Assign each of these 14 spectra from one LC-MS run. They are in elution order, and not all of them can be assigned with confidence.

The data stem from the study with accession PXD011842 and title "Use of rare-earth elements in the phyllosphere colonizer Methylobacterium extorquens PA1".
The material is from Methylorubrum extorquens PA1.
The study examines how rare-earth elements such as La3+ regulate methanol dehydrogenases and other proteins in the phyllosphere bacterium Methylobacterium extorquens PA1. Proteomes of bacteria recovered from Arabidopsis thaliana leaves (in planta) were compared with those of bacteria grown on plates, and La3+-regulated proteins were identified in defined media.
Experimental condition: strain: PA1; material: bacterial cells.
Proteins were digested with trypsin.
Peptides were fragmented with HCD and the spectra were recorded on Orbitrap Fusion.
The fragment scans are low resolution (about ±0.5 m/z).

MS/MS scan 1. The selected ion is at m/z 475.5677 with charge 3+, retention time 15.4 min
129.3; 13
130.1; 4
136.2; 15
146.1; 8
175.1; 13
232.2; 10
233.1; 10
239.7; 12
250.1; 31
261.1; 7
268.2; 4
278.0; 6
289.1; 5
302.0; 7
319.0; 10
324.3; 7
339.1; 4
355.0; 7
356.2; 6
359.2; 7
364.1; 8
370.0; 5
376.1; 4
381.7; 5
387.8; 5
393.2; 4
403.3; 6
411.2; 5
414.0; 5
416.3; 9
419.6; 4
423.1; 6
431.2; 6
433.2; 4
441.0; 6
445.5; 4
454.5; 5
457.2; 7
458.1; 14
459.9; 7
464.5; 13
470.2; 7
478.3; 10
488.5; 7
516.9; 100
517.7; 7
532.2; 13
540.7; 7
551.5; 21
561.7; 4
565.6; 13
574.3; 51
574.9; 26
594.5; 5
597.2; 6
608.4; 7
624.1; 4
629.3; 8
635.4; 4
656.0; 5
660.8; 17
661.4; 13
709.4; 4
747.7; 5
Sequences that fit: {"NYDGGGSGATTIRR": "high"}
Chemical formula: C57H93N21O22; Mass error: +0.6 ppm; Explained intensity: 36%
Assignments: 136.2 Y immonium, 175.1 y1, 250.1 a2, 278.0 b2, 387.8 y7^2, 393.2 b3, 459.9 y9^2, 516.9 y11^2, 574.3 y12^2, 656.0 y13^2

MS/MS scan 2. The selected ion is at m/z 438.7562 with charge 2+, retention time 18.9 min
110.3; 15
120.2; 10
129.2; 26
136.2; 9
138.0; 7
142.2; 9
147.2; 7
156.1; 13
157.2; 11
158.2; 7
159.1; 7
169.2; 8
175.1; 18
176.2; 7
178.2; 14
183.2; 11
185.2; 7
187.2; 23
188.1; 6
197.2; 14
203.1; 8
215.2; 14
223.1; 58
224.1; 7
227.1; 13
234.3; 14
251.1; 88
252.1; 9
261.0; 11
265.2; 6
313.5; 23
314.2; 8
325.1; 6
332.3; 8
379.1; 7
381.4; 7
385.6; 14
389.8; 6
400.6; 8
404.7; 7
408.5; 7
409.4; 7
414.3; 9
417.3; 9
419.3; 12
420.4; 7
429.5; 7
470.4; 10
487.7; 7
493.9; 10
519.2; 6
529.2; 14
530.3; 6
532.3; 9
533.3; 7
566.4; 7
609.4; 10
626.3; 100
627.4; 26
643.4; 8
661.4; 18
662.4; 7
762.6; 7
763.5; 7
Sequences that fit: not identified

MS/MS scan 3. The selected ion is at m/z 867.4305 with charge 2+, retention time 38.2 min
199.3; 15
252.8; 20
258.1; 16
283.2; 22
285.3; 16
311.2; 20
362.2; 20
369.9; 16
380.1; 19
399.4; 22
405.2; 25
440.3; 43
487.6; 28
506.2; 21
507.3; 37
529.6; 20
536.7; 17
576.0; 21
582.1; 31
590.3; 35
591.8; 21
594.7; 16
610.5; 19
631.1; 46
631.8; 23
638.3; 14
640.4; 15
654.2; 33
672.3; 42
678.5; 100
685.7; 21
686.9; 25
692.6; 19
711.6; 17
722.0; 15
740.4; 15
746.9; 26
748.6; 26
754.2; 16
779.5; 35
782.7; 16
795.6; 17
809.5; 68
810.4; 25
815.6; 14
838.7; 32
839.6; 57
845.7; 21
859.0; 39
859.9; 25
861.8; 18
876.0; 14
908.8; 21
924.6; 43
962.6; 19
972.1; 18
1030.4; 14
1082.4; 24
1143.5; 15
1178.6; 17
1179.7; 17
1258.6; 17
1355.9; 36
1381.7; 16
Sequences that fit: none found

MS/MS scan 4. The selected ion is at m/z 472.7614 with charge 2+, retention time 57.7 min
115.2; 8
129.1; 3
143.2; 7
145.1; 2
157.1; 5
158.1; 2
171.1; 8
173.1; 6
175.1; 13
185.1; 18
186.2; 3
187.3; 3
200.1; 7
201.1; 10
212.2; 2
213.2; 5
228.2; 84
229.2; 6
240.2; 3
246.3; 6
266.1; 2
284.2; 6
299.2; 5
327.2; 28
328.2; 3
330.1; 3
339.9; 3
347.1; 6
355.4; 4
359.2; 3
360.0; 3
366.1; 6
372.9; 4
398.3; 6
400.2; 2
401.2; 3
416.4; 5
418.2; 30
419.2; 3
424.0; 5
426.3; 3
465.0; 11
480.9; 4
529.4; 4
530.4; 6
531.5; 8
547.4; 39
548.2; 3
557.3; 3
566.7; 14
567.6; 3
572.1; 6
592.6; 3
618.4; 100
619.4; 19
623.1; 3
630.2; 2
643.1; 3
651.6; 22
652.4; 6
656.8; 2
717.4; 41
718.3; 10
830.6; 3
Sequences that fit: {"ARVAEAEAK": "low"}
Assignments: 129.1 y1-18, 201.1 y2-17, 228.2 b2, 299.2 a3, 327.2 b3, 347.1 y3, 398.3 b4, 401.2 y4-17, 418.2 y4, 419.2 y4 iso1, 547.4 y5, 548.2 y5 iso1, 618.4 y6, 619.4 y6 iso1, 717.4 y7, 718.3 y7 iso1

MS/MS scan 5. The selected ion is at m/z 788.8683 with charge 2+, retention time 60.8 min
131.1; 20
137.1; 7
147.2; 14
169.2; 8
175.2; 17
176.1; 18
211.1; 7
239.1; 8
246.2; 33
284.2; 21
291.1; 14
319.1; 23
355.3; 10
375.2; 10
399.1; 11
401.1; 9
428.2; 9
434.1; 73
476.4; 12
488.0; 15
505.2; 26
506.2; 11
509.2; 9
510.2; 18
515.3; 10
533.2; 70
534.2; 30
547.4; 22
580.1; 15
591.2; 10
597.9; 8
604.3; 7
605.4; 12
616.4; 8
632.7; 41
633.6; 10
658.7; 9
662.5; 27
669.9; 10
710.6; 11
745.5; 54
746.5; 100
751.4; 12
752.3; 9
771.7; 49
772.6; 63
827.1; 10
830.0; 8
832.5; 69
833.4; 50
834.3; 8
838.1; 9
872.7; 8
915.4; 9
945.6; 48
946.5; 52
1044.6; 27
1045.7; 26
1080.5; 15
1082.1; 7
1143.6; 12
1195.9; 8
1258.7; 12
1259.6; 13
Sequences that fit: unidentified

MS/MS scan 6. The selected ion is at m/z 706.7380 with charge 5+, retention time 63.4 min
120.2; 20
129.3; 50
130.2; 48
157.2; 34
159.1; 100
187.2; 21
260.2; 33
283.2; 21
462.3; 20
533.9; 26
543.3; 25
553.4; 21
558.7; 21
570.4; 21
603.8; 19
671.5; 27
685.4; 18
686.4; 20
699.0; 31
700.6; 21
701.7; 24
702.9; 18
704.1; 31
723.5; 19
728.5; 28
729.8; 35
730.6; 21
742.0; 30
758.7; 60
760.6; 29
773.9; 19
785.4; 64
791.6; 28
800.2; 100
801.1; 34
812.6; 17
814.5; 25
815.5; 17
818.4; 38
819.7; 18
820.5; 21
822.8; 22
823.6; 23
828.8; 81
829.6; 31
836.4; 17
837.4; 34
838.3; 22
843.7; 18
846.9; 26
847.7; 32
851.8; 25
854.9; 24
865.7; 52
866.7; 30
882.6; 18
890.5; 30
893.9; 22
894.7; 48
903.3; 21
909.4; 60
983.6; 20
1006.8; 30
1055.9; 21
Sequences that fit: unknown

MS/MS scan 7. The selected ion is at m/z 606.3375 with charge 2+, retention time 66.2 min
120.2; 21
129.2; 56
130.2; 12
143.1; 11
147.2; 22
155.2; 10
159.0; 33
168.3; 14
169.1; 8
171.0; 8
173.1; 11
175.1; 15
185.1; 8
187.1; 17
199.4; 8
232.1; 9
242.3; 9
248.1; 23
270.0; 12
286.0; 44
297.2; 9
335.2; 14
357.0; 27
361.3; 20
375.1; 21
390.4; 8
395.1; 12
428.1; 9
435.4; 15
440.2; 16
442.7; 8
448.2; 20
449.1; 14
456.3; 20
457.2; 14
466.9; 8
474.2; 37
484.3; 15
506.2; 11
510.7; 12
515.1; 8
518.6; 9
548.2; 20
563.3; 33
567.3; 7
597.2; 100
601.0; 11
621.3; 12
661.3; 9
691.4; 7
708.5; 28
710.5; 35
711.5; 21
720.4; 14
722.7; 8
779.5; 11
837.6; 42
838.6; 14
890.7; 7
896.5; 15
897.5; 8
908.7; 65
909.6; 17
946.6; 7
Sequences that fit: no reliable match

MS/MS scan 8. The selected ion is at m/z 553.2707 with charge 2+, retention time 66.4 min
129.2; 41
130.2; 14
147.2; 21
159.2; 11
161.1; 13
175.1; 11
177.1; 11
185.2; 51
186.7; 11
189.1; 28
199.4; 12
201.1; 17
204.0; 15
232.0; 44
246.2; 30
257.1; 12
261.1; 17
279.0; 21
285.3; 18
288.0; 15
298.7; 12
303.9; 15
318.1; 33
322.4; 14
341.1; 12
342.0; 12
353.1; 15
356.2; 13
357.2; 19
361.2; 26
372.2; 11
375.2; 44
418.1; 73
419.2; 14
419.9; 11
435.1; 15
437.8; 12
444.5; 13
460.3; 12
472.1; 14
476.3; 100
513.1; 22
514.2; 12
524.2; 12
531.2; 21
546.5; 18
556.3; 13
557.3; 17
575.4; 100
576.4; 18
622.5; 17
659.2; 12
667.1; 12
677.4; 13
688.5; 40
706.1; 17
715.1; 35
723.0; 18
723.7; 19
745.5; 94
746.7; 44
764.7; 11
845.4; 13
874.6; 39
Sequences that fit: {"EMVSANLEGR": "low"}
Assignments: 175.1 y1, 232.0 y2, 261.1 b2, 361.2 y3, 745.5 b7, 845.4 y8, 874.6 b8

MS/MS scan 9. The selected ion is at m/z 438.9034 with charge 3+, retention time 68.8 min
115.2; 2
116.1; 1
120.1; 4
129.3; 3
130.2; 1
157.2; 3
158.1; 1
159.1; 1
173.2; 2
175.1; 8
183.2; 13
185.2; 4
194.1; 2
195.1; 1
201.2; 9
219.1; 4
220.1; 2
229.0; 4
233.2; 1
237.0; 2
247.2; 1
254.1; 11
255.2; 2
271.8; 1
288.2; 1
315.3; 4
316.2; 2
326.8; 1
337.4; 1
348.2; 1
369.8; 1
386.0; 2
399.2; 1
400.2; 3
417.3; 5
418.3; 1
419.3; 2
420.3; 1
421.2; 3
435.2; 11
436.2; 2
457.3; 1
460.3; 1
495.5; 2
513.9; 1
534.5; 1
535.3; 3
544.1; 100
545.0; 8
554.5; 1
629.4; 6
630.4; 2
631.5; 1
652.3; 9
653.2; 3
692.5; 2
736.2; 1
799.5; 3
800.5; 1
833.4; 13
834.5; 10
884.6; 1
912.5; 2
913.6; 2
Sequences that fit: {"IDPRPWDFIR": "fairly high"}
Chemical formula: C62H91N17O15; Mass error: +0.2 ppm; Explained intensity: 51%
Assignments: 120.1 F immonium, 157.2 y1-18, 175.1 y1, 201.2 a2, 229.0 b2, 435.2 y3, 436.2 y3 iso1, 544.1 y8^2, 833.4 y6

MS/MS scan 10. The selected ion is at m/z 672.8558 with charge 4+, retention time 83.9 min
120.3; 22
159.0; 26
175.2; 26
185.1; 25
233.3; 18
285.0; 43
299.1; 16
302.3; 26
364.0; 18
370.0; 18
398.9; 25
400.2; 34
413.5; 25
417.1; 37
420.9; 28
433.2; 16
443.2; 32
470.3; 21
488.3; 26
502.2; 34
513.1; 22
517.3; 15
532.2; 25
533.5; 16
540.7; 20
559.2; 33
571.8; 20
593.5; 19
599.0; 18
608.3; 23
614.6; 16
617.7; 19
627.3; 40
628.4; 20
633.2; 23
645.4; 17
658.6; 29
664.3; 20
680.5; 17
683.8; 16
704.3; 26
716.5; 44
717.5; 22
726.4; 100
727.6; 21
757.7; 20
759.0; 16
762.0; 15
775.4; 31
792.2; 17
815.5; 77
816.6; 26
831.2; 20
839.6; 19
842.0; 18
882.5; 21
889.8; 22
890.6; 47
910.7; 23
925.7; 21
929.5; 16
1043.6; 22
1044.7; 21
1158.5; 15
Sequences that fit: {"RGVTVNVIAPGFIDTEMLAAYASHR": "fairly high"}
Chemical formula: C119H190N34O35S; Mass error: +3.2 ppm; Explained intensity: 27%
Assignments: 175.2 y1, 285.0 a3, 470.3 y4, 513.1 b5, 627.3 b6, 628.4 b6 iso1, 633.2 y5, 704.3 y6, 726.4 b7, 762.0 b15-18^2, 775.4 y7, 839.6 b8, 889.8 y16^2, 925.7 y17^2

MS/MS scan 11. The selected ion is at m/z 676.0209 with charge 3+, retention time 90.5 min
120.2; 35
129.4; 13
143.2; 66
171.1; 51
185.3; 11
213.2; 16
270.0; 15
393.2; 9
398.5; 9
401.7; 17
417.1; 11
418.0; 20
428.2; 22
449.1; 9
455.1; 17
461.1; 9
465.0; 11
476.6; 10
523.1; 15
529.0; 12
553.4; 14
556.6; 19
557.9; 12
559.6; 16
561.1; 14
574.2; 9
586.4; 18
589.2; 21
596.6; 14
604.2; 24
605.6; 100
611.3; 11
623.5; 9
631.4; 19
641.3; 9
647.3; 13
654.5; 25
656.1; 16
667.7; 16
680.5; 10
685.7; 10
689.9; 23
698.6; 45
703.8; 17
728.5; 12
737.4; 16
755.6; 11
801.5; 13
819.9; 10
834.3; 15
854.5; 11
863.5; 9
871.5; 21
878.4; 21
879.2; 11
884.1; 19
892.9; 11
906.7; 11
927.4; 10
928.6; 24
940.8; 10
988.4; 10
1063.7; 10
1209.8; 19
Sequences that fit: no peptide assigned

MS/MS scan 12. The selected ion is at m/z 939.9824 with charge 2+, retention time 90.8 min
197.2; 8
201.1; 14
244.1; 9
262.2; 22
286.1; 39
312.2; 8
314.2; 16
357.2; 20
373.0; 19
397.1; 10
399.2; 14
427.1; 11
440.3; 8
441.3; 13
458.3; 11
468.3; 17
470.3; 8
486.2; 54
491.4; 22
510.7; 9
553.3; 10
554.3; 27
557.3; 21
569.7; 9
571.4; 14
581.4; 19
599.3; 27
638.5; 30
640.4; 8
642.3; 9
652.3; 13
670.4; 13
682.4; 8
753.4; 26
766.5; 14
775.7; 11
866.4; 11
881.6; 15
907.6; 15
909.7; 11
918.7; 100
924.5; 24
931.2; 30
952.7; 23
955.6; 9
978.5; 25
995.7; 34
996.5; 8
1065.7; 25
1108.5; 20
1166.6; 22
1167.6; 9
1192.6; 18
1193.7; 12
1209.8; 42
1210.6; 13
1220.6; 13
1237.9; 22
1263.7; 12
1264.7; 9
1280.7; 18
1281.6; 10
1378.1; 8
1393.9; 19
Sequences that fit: no peptide assigned

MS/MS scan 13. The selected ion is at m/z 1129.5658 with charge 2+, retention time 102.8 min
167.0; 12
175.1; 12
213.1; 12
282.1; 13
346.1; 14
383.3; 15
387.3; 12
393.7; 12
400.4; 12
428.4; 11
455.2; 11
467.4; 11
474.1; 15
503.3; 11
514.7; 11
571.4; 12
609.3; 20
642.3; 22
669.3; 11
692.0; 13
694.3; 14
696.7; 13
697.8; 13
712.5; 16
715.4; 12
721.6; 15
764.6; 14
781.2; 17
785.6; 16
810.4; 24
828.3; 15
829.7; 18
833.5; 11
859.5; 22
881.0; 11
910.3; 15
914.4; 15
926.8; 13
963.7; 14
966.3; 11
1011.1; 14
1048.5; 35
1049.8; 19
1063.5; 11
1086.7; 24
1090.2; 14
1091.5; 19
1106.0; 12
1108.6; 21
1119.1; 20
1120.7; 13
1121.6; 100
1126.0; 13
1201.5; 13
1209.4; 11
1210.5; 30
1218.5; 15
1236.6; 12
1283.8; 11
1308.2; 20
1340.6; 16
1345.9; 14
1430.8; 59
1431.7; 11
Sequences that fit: {"GDSPTLASVPDGFDALVAADLAR": "low"}
Assignments: 175.1 y1, 474.1 y4, 571.4 b6, 642.3 b7, 715.4 y7, 810.4 b9-18 or y8-18, 828.3 b9 or y8, 1120.7 precursor-18^2, 1201.5 y12-17, 1218.5 y12, 1430.8 y14, 1431.7 y14 iso1

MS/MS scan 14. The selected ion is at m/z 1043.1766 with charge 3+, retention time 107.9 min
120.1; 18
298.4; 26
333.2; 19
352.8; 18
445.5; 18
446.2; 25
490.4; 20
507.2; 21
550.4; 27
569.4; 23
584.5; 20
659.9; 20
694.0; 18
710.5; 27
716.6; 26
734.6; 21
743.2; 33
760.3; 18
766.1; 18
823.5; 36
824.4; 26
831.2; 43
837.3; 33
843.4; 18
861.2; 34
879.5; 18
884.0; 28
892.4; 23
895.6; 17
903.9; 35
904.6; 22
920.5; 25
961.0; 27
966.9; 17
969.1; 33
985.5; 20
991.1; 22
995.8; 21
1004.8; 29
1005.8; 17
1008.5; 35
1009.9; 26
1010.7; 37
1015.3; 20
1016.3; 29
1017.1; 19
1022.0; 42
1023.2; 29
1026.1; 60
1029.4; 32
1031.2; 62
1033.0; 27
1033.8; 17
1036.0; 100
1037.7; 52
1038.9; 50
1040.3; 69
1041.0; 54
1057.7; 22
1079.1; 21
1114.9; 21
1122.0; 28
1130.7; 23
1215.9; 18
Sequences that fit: {"ALITDMDAPLASC[Carbamidomethyl]AGNAVEVAYAVDYLTGR": "medium"}
Assignments: 333.2 y3, 446.2 y4, 760.3 b7, 823.5 y7, 831.2 b8, 837.3 b17^2, 1008.5 y19^2, 1036.0 b21^2, 1057.7 y9